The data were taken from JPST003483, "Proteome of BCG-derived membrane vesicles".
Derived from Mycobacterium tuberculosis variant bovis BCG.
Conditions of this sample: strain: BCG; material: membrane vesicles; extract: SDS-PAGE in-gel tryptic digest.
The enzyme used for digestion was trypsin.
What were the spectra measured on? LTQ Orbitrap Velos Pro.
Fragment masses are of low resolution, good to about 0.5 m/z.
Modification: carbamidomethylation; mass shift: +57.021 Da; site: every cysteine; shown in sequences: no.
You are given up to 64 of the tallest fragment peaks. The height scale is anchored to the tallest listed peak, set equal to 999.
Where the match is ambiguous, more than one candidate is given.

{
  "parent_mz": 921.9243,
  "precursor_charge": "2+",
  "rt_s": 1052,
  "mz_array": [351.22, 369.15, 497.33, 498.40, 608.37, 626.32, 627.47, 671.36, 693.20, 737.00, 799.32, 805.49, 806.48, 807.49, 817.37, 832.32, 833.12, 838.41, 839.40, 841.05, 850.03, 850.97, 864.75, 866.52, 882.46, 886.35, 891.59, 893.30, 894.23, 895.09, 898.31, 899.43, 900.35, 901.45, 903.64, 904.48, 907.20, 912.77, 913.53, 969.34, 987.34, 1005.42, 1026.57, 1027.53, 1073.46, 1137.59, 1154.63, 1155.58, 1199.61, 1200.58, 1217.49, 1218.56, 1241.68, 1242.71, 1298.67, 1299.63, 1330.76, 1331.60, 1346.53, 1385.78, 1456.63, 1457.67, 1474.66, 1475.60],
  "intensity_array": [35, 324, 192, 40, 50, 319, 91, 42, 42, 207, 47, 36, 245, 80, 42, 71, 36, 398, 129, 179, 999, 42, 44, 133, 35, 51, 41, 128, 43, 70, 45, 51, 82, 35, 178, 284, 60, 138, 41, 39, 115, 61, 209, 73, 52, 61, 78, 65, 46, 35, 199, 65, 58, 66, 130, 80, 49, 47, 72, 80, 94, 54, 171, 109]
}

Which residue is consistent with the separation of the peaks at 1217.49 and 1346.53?
The peaks are 129.04 apart, matching glutamate (E) with residue mass 129.04.

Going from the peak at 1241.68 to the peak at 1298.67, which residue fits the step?
Gap: 56.99 | Match: glycine (G) | Residue mass: 57.02

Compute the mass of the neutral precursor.
1841.834 Da, from (m/z − 1.00728) × 2.

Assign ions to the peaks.
y3-H2O = 351.22 | y3 = 369.15 | y4 = 497.33 | y4 M+1 = 498.40 | y5-H2O = 608.37 | y5 = 626.32 | y5 M+1 = 627.47 | b8-H2O = 671.36 | y14++ = 737.00 | b9-H2O = 799.32 | b9 = 817.37 | y7 = 838.41 | y7 M+1 = 839.40 | y16-H2O++ = 841.05 | y16++ = 850.03 | y17++ = 893.30 | b10-H2O = 900.35 | p-H2O++ = 912.77 | b11-H2O = 987.34 | b11 = 1005.42 | y9 = 1026.57 | y9 M+1 = 1027.53 | y10-NH3 = 1137.59 | y10 = 1154.63 | y10 M+1 = 1155.58 | b13-H2O = 1199.61 | b13 = 1217.49 | b13 M+1 = 1218.56 | y11 = 1241.68 | y12 = 1298.67 | y12 M+1 = 1299.63 | b14 = 1346.53 | y13 = 1385.78 | b15-H2O = 1456.63 | b15 = 1474.66 | b15 M+1 = 1475.60

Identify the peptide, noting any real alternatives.
#1 GSPESSGSQTSPDEKPPR	secure